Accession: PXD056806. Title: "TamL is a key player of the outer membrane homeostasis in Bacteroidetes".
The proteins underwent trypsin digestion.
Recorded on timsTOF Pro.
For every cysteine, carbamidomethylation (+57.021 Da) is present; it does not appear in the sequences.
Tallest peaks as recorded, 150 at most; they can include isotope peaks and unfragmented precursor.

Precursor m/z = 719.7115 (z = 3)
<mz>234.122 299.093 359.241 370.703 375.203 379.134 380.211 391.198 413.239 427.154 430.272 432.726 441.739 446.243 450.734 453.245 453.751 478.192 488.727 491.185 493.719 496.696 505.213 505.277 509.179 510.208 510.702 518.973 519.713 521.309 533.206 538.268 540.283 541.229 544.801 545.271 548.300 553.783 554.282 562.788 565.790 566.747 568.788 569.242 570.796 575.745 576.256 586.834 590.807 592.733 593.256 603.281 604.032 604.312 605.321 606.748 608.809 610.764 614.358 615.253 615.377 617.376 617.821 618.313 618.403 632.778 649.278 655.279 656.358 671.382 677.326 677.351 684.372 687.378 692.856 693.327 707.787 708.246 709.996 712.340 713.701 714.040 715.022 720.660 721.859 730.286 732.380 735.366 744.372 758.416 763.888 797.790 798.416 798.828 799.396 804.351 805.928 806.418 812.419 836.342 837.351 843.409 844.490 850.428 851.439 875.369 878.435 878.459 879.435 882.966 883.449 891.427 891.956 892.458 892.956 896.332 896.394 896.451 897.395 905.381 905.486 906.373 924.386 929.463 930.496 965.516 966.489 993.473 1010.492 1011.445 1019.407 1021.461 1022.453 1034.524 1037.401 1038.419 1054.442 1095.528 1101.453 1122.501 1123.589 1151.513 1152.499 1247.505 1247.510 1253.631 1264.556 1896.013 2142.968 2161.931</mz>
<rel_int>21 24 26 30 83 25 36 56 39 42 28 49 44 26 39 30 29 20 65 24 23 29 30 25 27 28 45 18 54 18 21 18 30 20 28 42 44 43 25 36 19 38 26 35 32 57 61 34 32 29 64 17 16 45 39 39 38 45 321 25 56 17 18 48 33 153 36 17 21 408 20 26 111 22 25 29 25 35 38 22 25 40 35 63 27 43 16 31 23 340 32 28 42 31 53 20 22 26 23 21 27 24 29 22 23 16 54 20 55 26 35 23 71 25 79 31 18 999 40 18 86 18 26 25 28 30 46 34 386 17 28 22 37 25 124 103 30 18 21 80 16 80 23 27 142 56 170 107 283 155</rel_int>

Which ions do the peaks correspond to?
359.241 = y3, 430.272 = y4, 614.358 = y6, 671.382 = y7, 758.416 = y8, 905.486 = y9, 453.245 = y9^2, 1034.524 = y10, 805.928 = y16^2, 891.956 = y18^2, 1896.013 = y19, 375.203 = b3, 446.243 = b4, 391.198 = b7^2, 965.516 = b9, 1123.589 = b11, 370.703 = y8-H2O^2, 882.966 = y18-H2O^2, 883.449 = y18-NH3^2, 553.783 = b11-NH3^2, 617.821 = b12-H2O^2, 618.313 = b12-NH3^2, 735.366 = b14-NH3^2, 891.427 = b18-NH3^2, 234.122 = a2, 713.701 = p-H2O^3, 714.040 = p-NH3^3, 453.751 = y9^2 13C, 554.282 = b11-NH3^2 13C, 892.458 = y18^2 13C

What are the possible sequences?
NFIATHPIAGTEFSGPSAAIR (99%)
Probable second peptide in the scan: KSDDFQDSNLNPDYLNFK (3+, m/z 720.67): 521.309 = y4, 593.256 = b5, 684.372 = y5, 799.396 = y6, 836.342 = b7, 896.451 = y7, 1010.492 = y8